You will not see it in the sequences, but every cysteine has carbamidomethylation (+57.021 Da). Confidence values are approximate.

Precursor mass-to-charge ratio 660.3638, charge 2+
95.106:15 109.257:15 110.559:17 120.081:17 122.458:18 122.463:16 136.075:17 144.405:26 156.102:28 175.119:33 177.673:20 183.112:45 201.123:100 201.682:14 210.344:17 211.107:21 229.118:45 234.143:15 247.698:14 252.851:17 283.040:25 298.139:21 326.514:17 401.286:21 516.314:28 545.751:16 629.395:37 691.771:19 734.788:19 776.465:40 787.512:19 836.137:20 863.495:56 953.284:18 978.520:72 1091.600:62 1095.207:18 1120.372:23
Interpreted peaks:
immonium F	120.08
y1	175.12
a2	201.12
b2-H2O	211.11
b2	229.12
y3	401.29
y4	516.31
y5	629.40
y6	776.47
y7	863.50
y8	978.52
y9	1091.60
Peptide candidates:
  EVIDSFLDLIR	99%
Modified residues: none
Formula: C60H98N14O19
Theoretical neutral mass: 1318.7133 Da
Precursor error: -0.2 ppm
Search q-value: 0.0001
Observed mass: 1318.713 Da
Residues the ladder does not order: E1-V2

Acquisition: Sampled organism(s): Sparus aurata. The digestion used trypsin. Measured on Q Exactive.